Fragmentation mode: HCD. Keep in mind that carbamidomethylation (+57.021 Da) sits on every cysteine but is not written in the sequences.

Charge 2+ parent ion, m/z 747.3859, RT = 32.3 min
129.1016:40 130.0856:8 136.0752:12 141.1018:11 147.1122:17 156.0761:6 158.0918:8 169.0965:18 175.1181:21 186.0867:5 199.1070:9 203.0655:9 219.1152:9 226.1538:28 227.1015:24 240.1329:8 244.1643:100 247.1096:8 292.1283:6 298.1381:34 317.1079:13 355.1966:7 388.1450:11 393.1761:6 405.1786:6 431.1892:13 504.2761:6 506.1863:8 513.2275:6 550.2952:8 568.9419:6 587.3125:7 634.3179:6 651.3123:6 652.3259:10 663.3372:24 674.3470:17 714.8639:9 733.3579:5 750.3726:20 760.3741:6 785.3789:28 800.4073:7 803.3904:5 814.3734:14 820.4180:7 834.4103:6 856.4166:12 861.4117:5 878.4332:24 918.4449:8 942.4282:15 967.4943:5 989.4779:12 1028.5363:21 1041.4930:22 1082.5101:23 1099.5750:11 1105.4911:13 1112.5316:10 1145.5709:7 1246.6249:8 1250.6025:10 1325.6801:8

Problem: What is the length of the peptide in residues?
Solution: Length: 14 residues.

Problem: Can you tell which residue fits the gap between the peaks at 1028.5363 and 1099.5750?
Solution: The observed gap, 71.0387, agrees with the residue mass of alanine (A), 71.0371.

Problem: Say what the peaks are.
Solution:
147.1122  y1
244.1643  y2
674.3470  y6
803.3904  y7
1028.5363  y9
1099.5750  y10
550.2952  y10^2
1325.6801  y12
663.3372  y12^2
169.0965  b2
820.4180  b8
1250.6025  b12
129.1016  y1-H2O
130.0856  y1-NH3
226.1538  y2-H2O
785.3789  y7-H2O
141.1018  a2
298.1381  internal APE
355.1966  internal PKE
431.1892  internal PAFD
652.3259  internal PEAPKE

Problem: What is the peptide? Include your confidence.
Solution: PAPEAPKEPAFDPK
P(correct): 99%